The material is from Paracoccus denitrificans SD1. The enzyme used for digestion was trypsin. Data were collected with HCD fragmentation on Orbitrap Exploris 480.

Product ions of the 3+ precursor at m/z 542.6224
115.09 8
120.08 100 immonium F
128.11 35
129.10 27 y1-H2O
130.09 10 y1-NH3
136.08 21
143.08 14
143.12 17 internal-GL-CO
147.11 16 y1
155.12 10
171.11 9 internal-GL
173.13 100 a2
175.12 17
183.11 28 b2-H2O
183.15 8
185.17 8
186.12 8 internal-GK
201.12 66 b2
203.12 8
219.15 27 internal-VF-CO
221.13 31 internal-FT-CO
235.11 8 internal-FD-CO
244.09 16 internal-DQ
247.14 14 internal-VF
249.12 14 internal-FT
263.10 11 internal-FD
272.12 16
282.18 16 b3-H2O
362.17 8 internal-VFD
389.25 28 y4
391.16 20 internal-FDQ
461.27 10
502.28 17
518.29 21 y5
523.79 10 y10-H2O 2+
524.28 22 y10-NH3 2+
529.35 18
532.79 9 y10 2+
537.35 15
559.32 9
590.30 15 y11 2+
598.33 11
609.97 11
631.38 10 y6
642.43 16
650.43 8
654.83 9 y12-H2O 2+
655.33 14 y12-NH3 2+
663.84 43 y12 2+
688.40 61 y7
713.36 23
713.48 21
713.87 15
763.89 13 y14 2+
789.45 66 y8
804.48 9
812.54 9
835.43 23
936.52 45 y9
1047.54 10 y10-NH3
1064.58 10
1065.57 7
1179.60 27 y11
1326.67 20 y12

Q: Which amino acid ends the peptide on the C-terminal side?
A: K, lysine.

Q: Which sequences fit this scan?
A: {"VTVFDQFTGLEGGKK": "99%"}

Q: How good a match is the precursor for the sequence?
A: m/z calculated: 542.6226. Resulting error: -0.4 ppm.

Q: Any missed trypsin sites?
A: Missed after K14; count 1.

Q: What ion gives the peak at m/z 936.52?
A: m/z 936.52 is labelled y9, which refers to the last 9 residues (FTGLEGGKK), charge 1+.

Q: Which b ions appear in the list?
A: b2.